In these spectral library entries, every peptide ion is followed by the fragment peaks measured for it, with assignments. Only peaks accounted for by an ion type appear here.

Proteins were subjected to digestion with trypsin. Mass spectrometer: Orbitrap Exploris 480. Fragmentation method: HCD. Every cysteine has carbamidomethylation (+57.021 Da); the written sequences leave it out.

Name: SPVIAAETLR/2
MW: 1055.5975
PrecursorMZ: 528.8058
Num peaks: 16
102.055 65 imm(E)
157.097 34 a2
175.119 41 y1
185.092 38 b2
266.150 6 b3-H2O
284.160 54 b3
369.250 7 a4
389.249 5 y3
397.243 6 b4
468.284 9 b5
485.284 25 y9++
518.291 9 y4
589.328 33 y5
660.366 100 y6
773.450 84 y7
872.520 38 y8
Match confidence: 0.99

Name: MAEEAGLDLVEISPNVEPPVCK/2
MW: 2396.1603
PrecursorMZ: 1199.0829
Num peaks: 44
175.089 1 a2
201.087 3 int(AE)
203.085 3 b2
259.092 2 int(EE)
307.143 7 y2
312.119 1 int(AEE-H2O)
330.130 5 int(AEE)
332.127 5 b3
401.167 3 int(AEEA)
440.212 1 int(PNVE)
454.214 2 int(PPVC)
461.170 6 b4
503.264 5 y4
532.204 4 b5
589.227 5 b6
600.317 100 y5
674.316 3 a7
702.312 8 b7
711.348 5 y6-H2O
729.360 10 y6
799.334 5 b8-H2O
817.339 14 b8
902.427 3 a9
912.417 3 b9-H2O
930.422 14 b9
942.479 2 y8
1011.484 3 b10-H2O
1029.492 11 b10
1039.523 31 y9
1108.542 1 y10-H2O
1126.556 41 y10
1140.527 3 b11-H2O
1158.534 11 b11
1239.638 16 y11
1253.606 2 b12-H2O
1271.618 5 b12
1350.674 2 y12-H2O
1358.656 3 b13
1368.681 26 y12
1467.754 14 y13
1580.838 7 y14
1668.829 1 b16
1695.870 11 y15
1865.975 4 y17
Match confidence: 0.99

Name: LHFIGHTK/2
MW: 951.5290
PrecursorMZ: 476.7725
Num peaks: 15
110.071 100 imm(H)
120.081 21 imm(F)
129.102 98 y1-H2O
130.086 19 y1-NH3
147.113 39 y1
223.155 15 a2
248.161 10 y2
251.150 46 b2
398.217 8 b3
411.226 6 y7-H2O++
420.231 21 y7++
442.237 6 y4
555.326 10 y5
684.375 13 y6-H2O
702.394 52 y6
Match confidence: 0.99